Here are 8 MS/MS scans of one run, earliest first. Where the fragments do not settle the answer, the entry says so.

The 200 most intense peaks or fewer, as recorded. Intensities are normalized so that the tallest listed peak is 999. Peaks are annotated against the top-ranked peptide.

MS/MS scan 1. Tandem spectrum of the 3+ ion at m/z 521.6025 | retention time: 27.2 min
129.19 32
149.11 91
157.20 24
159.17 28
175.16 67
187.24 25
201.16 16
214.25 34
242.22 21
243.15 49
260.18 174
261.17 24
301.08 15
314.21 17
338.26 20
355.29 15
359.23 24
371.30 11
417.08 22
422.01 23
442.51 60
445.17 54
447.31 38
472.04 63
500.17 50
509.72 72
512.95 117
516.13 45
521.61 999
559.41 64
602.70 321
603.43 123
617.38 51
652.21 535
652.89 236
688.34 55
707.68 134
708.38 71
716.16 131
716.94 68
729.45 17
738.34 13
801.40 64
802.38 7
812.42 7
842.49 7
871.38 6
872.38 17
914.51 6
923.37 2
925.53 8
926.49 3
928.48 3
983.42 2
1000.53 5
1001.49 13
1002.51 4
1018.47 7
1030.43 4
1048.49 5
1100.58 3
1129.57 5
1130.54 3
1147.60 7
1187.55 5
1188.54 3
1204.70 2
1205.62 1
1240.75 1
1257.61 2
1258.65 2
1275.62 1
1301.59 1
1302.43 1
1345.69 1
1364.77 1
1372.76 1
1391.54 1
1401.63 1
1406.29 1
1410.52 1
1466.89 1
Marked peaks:
260.18: y2 +LK
445.17: y4 +AN
716.16: y7 +PSS
1001.49: y9 +RE
472.04: b9(2+)
516.13: b10(2+) +S
559.41: b11(2+) +S
708.38: b14(2+) +ANL
243.15: y2-NH3
652.21: y12(2+) or b13(2+)
1002.51: y9 iso1
Possible peptides: {"GDSTSLREPSSANLK with an M+1 precursor": "fairly high, 90%"}
Molecular formula: C63H108N20O26
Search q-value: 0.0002

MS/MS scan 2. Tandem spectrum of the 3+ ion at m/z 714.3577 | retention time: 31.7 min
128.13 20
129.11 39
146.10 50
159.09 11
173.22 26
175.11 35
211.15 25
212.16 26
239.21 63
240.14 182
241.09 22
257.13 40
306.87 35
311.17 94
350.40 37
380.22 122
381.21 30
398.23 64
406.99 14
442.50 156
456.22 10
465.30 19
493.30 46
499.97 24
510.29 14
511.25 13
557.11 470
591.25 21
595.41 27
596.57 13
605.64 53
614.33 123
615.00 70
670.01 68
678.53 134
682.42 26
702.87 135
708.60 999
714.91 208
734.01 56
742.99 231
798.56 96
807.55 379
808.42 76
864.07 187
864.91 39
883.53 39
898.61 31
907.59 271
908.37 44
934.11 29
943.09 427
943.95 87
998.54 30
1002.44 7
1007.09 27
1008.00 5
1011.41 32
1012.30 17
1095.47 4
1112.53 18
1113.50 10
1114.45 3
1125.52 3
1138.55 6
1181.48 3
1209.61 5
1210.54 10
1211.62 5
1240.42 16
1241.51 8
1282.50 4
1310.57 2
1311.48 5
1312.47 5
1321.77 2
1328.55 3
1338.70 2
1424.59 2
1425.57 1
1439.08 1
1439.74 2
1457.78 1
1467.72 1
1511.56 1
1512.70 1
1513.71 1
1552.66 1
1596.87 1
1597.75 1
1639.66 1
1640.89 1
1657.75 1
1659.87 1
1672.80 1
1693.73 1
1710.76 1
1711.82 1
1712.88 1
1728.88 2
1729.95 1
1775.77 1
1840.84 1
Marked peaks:
175.11: y1 +R
306.87: y5(2+)
350.40: y6(2+) +S
883.53: y8 +AL
442.50: y8(2+)
998.54: y9 +D
499.97: y9(2+)
557.11: y10(2+) +N
614.33: y11(2+) +N[Deamidated]
678.53: y12(2+) +Q
742.99: y13(2+) +E
807.55: y14(2+) +E
864.07: y15(2+) +L
907.59: y16(2+) +S
943.09: y17(2+) +A
1007.09: y18(2+) +Q
257.13: b2 +QQ
129.11: b2(2+)
595.41: y5-NH3
682.42: y6-NH3
734.01: y13-H2O(2+)
798.56: y14-H2O(2+)
898.61: y16-H2O(2+)
934.11: y17-H2O(2+)
239.21: b2-H2O
240.14: b2-NH3
311.17: b3-NH3
398.23: b4-NH3
1011.41: b9-H2O
708.60: prec-H2O(3+)
596.57: y5-NH3 iso1
1012.30: b9-H2O iso1
Possible peptides: {"QQASLEEQN[Deamidated]NDALSPAIRR": "fairly high, 90%", "QQASLEEQNN[Deamidated]DALSPAIRR": "very low, 5%"}
The doubt is over which residue is modified.
Molecular formula: C87H145N29O34

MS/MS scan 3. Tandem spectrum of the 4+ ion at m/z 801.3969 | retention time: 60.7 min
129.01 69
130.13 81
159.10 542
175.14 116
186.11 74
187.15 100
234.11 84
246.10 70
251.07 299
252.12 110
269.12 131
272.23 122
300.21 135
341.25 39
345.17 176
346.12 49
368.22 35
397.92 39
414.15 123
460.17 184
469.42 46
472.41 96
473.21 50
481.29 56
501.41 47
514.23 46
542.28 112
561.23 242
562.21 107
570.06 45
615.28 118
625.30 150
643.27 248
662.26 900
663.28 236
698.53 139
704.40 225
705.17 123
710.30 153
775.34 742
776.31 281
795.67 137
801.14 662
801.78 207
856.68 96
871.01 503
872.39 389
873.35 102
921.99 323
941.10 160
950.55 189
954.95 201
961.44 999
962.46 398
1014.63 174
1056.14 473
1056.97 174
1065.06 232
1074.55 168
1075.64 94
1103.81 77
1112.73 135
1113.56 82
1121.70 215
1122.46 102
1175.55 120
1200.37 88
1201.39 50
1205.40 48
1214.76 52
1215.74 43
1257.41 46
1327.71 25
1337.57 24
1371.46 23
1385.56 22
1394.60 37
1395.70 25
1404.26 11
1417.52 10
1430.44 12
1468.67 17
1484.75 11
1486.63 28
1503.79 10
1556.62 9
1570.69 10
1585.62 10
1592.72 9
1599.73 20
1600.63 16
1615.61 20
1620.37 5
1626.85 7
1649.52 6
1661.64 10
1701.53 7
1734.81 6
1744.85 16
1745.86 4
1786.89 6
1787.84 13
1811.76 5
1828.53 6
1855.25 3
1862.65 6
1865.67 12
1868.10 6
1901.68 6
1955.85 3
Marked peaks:
175.14: y1 +R
246.10: y2 +A
345.17: y3 +V
460.17: y4 +D
561.23: y5 +T
662.26: y6 +T
775.34: y7 +L
961.44: y8 +W
481.29: y8(2+)
1074.55: y9 +L
1175.55: y10 +T
251.07: b2 +LH
414.15: b3 +Y
542.28: b4 +Q
643.27: b5 +T
1327.71: b11
872.39: b15(2+)
921.99: b16(2+) +V
950.55: b17(2+) +G
1014.63: b18(2+) +Q
1065.06: b19(2+) +T
710.30: b19(3+)
1121.70: b20(2+) +L
1214.76: b21(2+) +W
625.30: b5-H2O
1056.14: b19-H2O(2+)
1112.73: b20-H2O(2+)
514.23: a4
615.28: a5 or b16(3+)
159.10: imm(W)
562.21: y5 iso1
663.28: y6 iso1
776.31: y7 iso1
962.46: y8 iso1
1075.64: y9 iso1
Possible peptides: {"LHYQTPN[Deamidated]KSEQEGTEVGQTLWLTTDVAR": "low, 60%", "LHYQTPNKSEQ[Deamidated]EGTEVGQTLWLTTDVAR": "very low, 35%"}
The doubt is over which residue is modified.

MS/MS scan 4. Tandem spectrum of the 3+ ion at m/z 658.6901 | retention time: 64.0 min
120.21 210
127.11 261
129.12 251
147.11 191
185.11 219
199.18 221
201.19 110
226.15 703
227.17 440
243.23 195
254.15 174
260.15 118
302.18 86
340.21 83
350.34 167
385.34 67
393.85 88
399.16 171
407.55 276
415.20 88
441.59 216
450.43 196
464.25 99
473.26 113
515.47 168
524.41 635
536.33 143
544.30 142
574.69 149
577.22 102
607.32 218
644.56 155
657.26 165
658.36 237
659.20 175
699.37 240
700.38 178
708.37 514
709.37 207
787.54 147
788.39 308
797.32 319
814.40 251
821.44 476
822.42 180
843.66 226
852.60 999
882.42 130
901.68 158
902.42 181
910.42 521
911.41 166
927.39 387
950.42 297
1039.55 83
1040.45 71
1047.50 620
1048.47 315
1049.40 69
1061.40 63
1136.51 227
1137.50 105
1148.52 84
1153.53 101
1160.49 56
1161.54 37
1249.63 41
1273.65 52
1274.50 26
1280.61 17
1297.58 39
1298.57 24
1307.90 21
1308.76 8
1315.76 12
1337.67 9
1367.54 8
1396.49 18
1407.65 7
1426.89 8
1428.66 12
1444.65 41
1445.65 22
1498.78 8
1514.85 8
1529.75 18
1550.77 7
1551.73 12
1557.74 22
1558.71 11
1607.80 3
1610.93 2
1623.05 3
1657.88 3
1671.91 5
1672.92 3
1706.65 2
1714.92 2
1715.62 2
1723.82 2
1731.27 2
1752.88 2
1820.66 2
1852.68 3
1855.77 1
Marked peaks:
147.11: y1 +K
260.15: y2 +I
536.33: y4 +EF
607.32: y5 +A
708.37: y6 +T
821.44: y7 +L
950.42: y8 +E
1047.50: y9 +P
524.41: y9(2+)
1160.49: y10 +L
788.39: y13(2+) +ERE
852.60: y14(2+) +E
902.42: y15(2+) +V
814.40: b6
407.55: b6(2+)
927.39: b7 +L
464.25: b7(2+)
1153.53: b9 +PE
577.22: b9(2+)
385.34: b9(3+)
1714.92: b14
129.12: y1-H2O
515.47: y9-H2O(2+)
1557.74: y13-NH3
843.66: y14-H2O(2+)
254.15: b2-NH3
797.32: b6-NH3
910.42: b7-NH3
1136.51: b9-NH3
1249.63: b10-NH3
243.23: a2 or y2-NH3
709.37: y6 iso1
822.42: y7 iso1
911.41: b7-NH3 iso1
1048.47: y9 iso1
1137.50: b9-NH3 iso1
1161.54: y10 iso1
1558.71: y13-NH3 iso1
Possible peptides: {"K[Carbamyl]VEERELPELTAEFIK": "fairly high, 90%"}
Molecular formula: C88H144N22O29

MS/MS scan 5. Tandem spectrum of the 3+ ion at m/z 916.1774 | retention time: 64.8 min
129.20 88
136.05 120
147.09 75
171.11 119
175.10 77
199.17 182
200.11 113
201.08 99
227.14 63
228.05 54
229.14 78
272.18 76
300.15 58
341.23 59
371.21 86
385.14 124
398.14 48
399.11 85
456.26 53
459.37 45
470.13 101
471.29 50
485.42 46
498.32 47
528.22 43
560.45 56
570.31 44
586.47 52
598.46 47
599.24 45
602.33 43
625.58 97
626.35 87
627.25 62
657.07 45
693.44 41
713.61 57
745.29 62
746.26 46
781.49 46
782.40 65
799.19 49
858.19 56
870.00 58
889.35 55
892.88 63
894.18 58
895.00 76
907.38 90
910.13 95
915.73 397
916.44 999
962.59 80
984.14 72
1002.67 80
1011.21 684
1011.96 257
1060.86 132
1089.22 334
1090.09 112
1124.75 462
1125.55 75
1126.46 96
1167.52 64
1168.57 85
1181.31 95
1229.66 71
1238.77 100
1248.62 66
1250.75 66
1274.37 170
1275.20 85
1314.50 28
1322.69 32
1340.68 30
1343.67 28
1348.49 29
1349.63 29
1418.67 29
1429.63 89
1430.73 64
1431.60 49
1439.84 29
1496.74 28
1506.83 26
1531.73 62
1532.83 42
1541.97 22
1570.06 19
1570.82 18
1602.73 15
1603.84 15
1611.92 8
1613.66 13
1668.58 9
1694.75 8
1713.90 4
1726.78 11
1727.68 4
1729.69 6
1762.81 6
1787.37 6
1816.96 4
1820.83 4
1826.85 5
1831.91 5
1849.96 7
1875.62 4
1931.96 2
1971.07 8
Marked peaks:
175.10: y1 +R
498.32: y4 +PIL
625.58: y12(2+)
1060.86: y20(2+)
1089.22: y21(2+) +G
1168.57: y23(2+) +GT
892.88: y27(3+)
129.20: b2 +AG
570.31: b7
1124.75: b24(2+)
781.49: b10-H2O
Possible peptides: {"AGGLLGTGS[Formyl]GLNLRMAGPQGLDLAPILR": "fairly high, 85%"}
Molecular formula: C119H204N36O36S
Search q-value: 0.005

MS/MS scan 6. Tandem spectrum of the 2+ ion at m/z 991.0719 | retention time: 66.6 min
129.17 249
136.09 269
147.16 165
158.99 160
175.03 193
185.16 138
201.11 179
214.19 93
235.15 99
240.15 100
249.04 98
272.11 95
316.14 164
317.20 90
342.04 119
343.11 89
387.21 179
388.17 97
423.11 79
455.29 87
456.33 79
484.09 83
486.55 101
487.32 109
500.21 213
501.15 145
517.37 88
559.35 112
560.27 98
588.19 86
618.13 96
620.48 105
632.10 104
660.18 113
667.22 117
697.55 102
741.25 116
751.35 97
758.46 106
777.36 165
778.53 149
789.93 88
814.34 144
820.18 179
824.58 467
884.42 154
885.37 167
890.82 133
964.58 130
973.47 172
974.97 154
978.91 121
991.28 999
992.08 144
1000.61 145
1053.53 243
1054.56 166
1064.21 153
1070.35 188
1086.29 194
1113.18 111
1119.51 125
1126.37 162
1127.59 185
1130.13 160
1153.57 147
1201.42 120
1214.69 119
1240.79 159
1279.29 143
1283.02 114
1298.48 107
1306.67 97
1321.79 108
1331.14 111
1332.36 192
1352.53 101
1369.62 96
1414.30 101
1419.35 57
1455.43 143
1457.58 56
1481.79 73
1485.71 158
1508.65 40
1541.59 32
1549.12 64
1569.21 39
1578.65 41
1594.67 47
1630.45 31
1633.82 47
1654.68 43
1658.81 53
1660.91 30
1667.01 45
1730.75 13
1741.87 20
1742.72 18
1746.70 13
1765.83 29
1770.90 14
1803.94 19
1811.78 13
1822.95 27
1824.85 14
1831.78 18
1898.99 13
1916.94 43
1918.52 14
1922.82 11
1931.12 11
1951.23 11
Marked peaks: none made
Possible peptides: none found

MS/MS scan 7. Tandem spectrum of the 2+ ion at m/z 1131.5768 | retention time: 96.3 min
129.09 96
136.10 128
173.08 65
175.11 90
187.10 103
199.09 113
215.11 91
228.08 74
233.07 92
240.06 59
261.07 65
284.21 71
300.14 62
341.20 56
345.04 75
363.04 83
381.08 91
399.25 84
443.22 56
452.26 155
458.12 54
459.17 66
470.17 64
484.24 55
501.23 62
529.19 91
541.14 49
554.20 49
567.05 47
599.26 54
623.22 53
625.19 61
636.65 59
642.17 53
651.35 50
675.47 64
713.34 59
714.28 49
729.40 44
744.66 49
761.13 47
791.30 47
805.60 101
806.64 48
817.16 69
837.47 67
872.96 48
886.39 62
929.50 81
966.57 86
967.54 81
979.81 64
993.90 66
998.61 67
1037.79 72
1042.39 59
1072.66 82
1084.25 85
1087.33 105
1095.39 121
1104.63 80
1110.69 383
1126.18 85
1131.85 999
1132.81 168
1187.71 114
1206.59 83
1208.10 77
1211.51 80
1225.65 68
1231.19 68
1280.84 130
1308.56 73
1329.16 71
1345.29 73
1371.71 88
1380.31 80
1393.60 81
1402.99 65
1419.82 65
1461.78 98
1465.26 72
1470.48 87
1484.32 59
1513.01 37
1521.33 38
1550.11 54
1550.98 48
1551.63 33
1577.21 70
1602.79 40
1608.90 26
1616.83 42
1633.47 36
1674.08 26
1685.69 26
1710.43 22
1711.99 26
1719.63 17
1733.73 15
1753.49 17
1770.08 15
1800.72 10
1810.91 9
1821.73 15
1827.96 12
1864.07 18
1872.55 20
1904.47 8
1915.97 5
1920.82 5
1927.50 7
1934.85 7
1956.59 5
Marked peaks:
175.11: y1 +R
345.04: y3 +GL
458.12: y4 +L
713.34: y7 +AAL
966.57: y10 +PVG
1037.79: y11 +A
1827.96: y18
233.07: b2 +MT
651.35: b6
1225.65: b11
1393.60: b13 +AP
1810.91: y18-NH3
215.11: b2-H2O
761.13: b7-H2O
1602.79: b16-H2O
623.22: a6
Possible peptides: {"MTDSN[Deamidated]TQLSVM[Oxidation]APVGAALLGLR": "medium, 80%", "MTDSNTQ[Deamidated]LSVM[Oxidation]APVGAALLGLR": "very low, 10%"}
The doubt is over which residue is modified.

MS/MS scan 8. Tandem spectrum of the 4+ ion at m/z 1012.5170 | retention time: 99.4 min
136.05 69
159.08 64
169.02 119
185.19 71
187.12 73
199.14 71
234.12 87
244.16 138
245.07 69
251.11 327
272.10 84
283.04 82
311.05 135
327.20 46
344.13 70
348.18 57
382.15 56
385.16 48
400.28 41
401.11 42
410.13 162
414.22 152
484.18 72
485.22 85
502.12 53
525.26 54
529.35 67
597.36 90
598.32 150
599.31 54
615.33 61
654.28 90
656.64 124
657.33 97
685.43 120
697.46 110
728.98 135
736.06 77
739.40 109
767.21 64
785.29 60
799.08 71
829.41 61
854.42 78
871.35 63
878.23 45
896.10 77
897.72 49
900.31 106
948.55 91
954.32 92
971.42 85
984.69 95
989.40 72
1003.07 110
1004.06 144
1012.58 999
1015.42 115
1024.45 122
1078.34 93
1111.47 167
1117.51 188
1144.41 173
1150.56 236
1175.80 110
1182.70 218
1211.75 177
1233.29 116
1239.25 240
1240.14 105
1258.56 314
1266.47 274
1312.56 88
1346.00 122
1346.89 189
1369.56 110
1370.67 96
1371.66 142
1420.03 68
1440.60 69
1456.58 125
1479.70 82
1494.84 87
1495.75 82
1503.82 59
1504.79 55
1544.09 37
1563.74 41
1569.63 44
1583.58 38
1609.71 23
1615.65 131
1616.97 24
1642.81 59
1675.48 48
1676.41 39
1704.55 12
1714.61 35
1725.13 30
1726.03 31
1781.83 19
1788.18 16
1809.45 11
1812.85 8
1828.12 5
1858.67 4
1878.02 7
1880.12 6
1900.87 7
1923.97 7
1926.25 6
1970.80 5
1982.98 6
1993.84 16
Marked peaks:
597.36: y4
900.31: y7 +SSE
1015.42: y8 +D
1144.41: y9 +E
1312.56: y11 +PA
1369.56: y12 +G
1456.58: y13 +S
728.98: y13(2+)
1569.63: y14 +I
785.29: y14(2+)
1993.84: y18
1111.47: y20(2+) +AR
1175.80: y21(2+) +E
1233.29: y22(2+) +D
1346.00: y24(2+) +LI
1503.82: y27(2+) +DSI
1003.07: y27(3+)
1675.48: y30(2+) +DEV
1211.75: y33(3+) +ALV
251.11: b2 +LH
414.22: b3 +Y
485.22: b4 +A
598.32: b5 +L
697.46: b6 +V
1182.70: b21(2+)
1239.25: b22(2+) +I
1494.84: y27-H2O(2+)
1563.74: b14-H2O
685.43: y12(2+) or b18(3+)
1150.56: b32(3+) or y31(3+)
136.05: imm(Y)
599.31: b5 iso1
1370.67: y12 iso1
Possible peptides: {"LHYALVDEVDSILIDEARTPLIISGPAEDSSEMYKR with an M+1 precursor": "high, 99%"}
Molecular formula: C178H285N45O60S
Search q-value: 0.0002

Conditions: The protease used was trypsin. Run on Orbitrap Fusion, fragmented with HCD. Fragment tolerance: 0.5 m/z.